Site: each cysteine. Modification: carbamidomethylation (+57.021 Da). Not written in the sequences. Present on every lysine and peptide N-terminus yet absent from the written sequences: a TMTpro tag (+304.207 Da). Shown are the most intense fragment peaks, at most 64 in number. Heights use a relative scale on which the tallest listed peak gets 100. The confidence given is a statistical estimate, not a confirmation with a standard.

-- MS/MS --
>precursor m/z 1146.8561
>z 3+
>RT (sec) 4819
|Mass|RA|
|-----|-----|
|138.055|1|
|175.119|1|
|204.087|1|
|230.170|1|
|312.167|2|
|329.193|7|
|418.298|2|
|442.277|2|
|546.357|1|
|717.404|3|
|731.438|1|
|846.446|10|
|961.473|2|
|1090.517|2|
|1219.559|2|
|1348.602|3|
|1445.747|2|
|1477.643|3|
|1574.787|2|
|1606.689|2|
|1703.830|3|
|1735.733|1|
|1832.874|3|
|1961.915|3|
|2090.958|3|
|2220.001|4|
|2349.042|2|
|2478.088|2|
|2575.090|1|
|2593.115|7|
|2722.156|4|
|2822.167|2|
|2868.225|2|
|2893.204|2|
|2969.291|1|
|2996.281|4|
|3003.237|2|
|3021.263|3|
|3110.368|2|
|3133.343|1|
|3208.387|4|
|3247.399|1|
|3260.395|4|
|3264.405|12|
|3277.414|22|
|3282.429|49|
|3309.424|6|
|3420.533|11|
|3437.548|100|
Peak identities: 846.446 [y7], 329.193 [y3], 2593.115 [b18], 2722.156 [b19], 2220.001 [b15], 717.404 [y6], 2090.958 [b14], 1961.915 [b13], 3021.263 [y24], 1703.830 [b11], 1832.874 [b12], 1348.602 [y11], 1477.643 [y12], 418.298 [b1], 312.167 [y3-NH3], 2893.204 [y23], 961.473 [y8], 1090.517 [y9], 1219.559 [y10], 1574.787 [b10], 3003.237 [y24-H2O], 3110.368 [b22], 2349.042 [b16], 2478.088 [b17], 1606.689 [y13], 1445.747 [b9], 2822.167 [y22], 442.277 [y4], 731.438 [b4], 175.119 [y1], 546.357 [b2], 1735.733 [y14], 2575.090 [b18-H2O], 3247.399 [b24-NH3]
Top hit: LQANWNREEEEEEEEEEDEFQIPGR
Certainty: very strong, 99%
Chemical formula: C139[13C]7H217N37[15N]2O57
Monoisotopic mass: 3437.5456 Da
Precursor error: +0.3 ppm
Matched intensity: 30%
From protein: Spartin (Spart, E9PT90)
Position in protein: 340-364
Taxon: Rattus norvegicus
Neutral mass: 3437.546 Da
Order not shown by the fragments: W5-E9, F20-Q21, P23-G24

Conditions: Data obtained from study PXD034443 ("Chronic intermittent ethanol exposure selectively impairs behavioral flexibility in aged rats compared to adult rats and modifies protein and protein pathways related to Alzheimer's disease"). The sample is from Rattus norvegicus. The sample: material: hippocampus; time: young adult (8 weeks old at start); tmt mix: ethanol gavage and water gavage rats; fraction: 9. The proteins had been digested by trypsin. These spectra were measured on Q Exactive HF.